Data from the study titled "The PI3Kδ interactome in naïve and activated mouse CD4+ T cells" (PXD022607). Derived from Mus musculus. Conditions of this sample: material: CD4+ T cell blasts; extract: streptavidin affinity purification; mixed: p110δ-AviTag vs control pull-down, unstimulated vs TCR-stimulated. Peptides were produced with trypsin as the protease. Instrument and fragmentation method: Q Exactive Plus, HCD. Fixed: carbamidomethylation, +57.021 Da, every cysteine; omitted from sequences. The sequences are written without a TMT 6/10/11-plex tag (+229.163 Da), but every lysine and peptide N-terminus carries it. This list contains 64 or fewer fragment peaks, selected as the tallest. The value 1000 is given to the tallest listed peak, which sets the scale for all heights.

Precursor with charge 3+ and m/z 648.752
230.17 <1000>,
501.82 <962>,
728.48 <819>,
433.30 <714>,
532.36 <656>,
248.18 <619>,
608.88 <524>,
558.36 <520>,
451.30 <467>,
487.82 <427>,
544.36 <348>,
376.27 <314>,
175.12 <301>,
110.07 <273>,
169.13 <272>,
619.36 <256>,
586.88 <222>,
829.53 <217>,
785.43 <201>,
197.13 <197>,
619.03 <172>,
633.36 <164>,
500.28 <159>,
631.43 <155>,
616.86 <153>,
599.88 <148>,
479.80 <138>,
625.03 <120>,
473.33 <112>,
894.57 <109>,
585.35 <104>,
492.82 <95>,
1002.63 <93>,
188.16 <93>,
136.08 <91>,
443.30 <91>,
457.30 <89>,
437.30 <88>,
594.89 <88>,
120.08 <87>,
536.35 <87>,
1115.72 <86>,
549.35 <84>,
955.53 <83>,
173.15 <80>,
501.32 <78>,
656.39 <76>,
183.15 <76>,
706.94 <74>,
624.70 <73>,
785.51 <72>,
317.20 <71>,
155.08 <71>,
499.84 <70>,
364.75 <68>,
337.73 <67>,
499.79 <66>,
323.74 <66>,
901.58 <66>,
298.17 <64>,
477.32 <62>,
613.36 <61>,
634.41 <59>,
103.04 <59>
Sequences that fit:
* SKLNTITPVVGK - 99%
Mods: only the fixed ones; Share of listed intensity explained: 58%; Bonds covered: 10 of 11; From protein: Chromodomain-helicase-DNA-binding protein 8 (Chd8, Q09XV5); Observed mass: 1943.234 Da; Residues whose order the peaks leave open: L3-N4
Interpreted peaks:
230.17 <1000> "cleaved tag",
501.82 <962> "b5(2+)",
728.48 <819> "y5",
433.30 <714> "y2",
532.36 <656> "y3",
248.18 <619> "unknown",
608.88 <524> "b7(2+)",
558.36 <520> "b6(2+)",
451.30 <467> "b4(2+)",
487.82 <427> "unknown",
544.36 <348> "unknown",
376.27 <314> "y1",
175.12 <301> "unknown",
110.07 <273> "unknown",
169.13 <272> "internal PV-28",
619.36 <256> "unknown",
586.88 <222> "unknown",
829.53 <217> "y6",
785.43 <201> "unknown",
197.13 <197> "internal PV",
619.03 <172> "unknown",
633.36 <164> "unknown",
500.28 <159> "unknown",
631.43 <155> "y4",
616.86 <153> "unknown",
599.88 <148> "b7-18(2+)",
479.80 <138> "unknown",
625.03 <120> "unknown",
473.33 <112> "unknown",
894.57 <109> "unknown",
585.35 <104> "unknown",
492.82 <95> "b5-18(2+)",
1002.63 <93> "b5",
188.16 <93> "unknown",
136.08 <91> "unknown",
443.30 <91> "unknown",
457.30 <89> "unknown",
437.30 <88> "unknown",
594.89 <88> "unknown",
120.08 <87> "unknown",
536.35 <87> "unknown",
1115.72 <86> "b6",
549.35 <84> "b6-18(2+)",
955.53 <83> "unknown",
173.15 <80> "unknown",
501.32 <78> "unknown",
656.39 <76> "unknown",
183.15 <76> "unknown",
706.94 <74> "b9(2+)",
624.70 <73> "unknown",
785.51 <72> "unknown",
317.20 <71> "b1",
155.08 <71> "unknown",
499.84 <70> "unknown",
364.75 <68> "y5(2+)",
337.73 <67> "b2(2+)",
499.79 <66> "unknown",
323.74 <66> "unknown",
901.58 <66> "b4",
298.17 <64> "internal TPV",
477.32 <62> "unknown",
613.36 <61> "unknown",
634.41 <59> "unknown",
103.04 <59> "unknown"